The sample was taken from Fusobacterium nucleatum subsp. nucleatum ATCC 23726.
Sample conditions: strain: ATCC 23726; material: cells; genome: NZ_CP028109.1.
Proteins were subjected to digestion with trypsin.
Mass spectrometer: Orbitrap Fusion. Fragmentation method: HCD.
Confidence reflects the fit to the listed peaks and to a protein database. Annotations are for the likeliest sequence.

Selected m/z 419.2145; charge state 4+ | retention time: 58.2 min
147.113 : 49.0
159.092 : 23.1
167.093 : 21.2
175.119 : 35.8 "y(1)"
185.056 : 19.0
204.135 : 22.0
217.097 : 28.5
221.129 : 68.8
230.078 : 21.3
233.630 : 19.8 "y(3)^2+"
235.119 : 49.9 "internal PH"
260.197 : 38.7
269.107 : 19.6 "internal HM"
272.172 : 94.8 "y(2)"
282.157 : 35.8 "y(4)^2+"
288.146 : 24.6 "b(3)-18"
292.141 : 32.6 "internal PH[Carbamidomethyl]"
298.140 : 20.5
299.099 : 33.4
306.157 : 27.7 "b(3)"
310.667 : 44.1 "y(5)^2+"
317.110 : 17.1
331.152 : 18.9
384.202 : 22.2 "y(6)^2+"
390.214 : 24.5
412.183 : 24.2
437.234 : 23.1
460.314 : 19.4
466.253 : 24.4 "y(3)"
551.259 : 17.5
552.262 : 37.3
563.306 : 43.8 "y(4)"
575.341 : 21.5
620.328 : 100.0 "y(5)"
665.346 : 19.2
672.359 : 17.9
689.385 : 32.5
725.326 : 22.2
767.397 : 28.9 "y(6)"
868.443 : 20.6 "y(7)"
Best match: APHMVGGGVTFGPH[Carbamidomethyl]PR [90%]
Error: +1.9 ppm
Cleavages seen: 8 of 15
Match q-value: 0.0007
Neutral mass: 1672.829 Da
Order not fixed by the main ion series: A1-H3, M4-V9